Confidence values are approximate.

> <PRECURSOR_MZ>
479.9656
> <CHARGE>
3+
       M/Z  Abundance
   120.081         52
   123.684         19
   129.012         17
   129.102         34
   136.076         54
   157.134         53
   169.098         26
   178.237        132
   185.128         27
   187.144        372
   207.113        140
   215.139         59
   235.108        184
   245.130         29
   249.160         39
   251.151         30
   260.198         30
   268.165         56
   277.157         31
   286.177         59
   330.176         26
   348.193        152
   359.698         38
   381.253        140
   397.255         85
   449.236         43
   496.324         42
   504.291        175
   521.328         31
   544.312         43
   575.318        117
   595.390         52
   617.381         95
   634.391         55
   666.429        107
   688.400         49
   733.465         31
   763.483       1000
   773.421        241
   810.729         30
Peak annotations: 260.198 (y_2+ +IK), 397.255 (y_3+ +H), 496.324 (y_4+ +V), 595.390 (y_5+ +V), 666.429 (y_6+ +A), 763.483 (y_7+ +P), 215.139 (b_2+ +TL), 286.177 (b_3+ +A), 449.236 (b_4+ +Y), 129.102 (y_1-H2O+), 268.165 (b_3-H2O+), 544.312 (b_5-H2O+), 187.144 (a_2+), 157.134 (internal LA-CO), 169.098 (internal PA), 185.128 (internal LA), 207.113 (internal AY-CO), 235.108 (internal AY), 249.160 (internal YL-CO), 251.151 (internal HI), 277.157 (internal YL), 348.193 (internal LAY), 504.291 (internal PAVVH), 617.381 (internal PAVVHI), 136.076 (immonium Y)
Proposed sequence: TLAYLLPAVVHIK
Confidence in the match: firm
Mods: none
Molecular formula: C70H116N16O16
Monoisotopic mass: 1436.8755 Da
Share of listed intensity explained: 75%
Observed mass: 1436.875 Da
Residues the ladder does not order: T1-L2, I12-K13

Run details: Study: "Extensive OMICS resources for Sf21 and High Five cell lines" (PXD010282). Species in the dataset: Spodoptera frugiperda and Trichoplusia ni. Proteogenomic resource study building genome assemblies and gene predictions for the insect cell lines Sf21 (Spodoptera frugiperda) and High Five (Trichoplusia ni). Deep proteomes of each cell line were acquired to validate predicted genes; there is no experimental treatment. Sample details: strain: High Five; material: cells; extract: tryptic peptides, high pH reversed-phase prefractionated; method: MaxQuant Andromeda peak list, HCD FTMS. Protease for the digest: trypsin. The software merged each recognised isotope cluster into one peak at charge 1.